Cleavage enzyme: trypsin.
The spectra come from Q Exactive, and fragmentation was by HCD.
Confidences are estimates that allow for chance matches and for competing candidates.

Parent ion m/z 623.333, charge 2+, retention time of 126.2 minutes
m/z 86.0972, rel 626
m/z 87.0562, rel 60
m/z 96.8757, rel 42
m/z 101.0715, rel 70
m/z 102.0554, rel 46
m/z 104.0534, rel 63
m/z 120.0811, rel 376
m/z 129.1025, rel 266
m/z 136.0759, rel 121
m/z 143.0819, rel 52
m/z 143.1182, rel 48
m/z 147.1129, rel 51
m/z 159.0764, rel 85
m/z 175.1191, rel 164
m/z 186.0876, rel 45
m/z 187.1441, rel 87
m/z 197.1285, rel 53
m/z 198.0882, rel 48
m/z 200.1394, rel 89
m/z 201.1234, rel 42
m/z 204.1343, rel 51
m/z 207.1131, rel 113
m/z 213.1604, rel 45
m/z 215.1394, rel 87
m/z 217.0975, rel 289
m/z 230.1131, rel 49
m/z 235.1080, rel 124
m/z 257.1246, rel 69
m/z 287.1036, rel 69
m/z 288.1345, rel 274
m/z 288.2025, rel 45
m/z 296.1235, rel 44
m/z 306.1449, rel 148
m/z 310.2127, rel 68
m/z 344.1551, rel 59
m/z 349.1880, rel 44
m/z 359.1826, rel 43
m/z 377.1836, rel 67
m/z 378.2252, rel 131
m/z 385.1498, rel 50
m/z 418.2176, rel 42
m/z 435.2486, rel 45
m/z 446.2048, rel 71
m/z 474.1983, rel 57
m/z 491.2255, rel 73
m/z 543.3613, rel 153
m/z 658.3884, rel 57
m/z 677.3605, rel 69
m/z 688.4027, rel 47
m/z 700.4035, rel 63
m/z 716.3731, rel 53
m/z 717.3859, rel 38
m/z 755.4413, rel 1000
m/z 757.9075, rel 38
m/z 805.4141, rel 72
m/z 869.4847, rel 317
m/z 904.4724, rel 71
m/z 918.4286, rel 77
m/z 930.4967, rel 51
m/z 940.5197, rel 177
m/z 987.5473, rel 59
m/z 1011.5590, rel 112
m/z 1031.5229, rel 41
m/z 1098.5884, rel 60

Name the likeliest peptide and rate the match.
FSAANPDAALIR
Estimated probability: 0.99

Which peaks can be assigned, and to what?
175.1191: y1 +R, 288.2025: y2 +I, 543.3613: y5 +AAL, 658.3884: y6 +D, 755.4413: y7 +P, 378.2252: y7(2+), 869.4847: y8 +N, 435.2486: y8(2+), 940.5197: y9 +A, 1011.5590: y10 +A, 1098.5884: y11 +S, 235.1080: b2 +FS, 306.1449: b3 +A, 377.1836: b4 +A, 491.2255: b5 +N, 217.0975: b2-H2O, 288.1345: b3-H2O, 474.1983: b5-NH3, 207.1131: a2, 349.1880: a4, 143.0819: int AA, 159.0764: int SA, 186.0876: int AN, 230.1131: int SAA, 257.1246: int AAN, 344.1551: int SAAN, 86.0972: imm L/I, 87.0562: imm N, 120.0811: imm F

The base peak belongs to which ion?
m/z 755.4413 = y7; the last 7 residues (PDAALIR), charge 1+.

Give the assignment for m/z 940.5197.
The peak at m/z 940.5197 is y9: the last 9 residues (ANPDAALIR), charge 1+.

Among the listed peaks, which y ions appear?
y1, y2, y5, y6, y7, y8, y9, y10 and y11.